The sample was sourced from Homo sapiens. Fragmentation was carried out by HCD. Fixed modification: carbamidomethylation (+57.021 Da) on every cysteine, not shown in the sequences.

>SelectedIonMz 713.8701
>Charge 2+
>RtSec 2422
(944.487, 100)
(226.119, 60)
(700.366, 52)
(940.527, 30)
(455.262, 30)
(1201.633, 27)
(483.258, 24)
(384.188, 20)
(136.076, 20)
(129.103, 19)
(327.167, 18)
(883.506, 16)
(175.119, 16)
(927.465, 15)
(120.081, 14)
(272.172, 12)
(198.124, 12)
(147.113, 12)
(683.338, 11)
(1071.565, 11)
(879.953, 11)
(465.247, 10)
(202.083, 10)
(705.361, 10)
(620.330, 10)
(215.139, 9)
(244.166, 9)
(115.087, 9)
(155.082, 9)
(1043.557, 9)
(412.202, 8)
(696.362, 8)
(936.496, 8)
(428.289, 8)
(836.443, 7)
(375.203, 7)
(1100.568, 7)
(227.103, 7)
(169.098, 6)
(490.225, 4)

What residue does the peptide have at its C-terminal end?
Lysine, K.

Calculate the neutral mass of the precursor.
The m/z less the proton mass (1.00728), all multiplied by 2, is 1425.726 Da.

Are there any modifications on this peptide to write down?
No, none.

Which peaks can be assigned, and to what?
944.487 -> y8 | 226.119 -> b2 | 700.366 -> y6 | 455.262 -> a5 | 1201.633 -> y11 | 483.258 -> b5 | 384.188 -> b4 | 129.103 -> y1-H2O | 327.167 -> b3 | 927.465 -> y8-NH3 | 120.081 -> imm F | 198.124 -> a2 | 147.113 -> y1 | 683.338 -> y6-NH3 | 465.247 -> b5-H2O | 705.361 -> parent-NH3(2+) | 1043.557 -> y9 | 375.203 -> y3 | 1100.568 -> y10 | 490.225 -> y4

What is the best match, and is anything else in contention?
1. PQTGVPFPLDNNK - 99%

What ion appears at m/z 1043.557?
Assignment for m/z 1043.557: y9, i.e. the last 9 residues (VPFPLDNNK), charge 1+.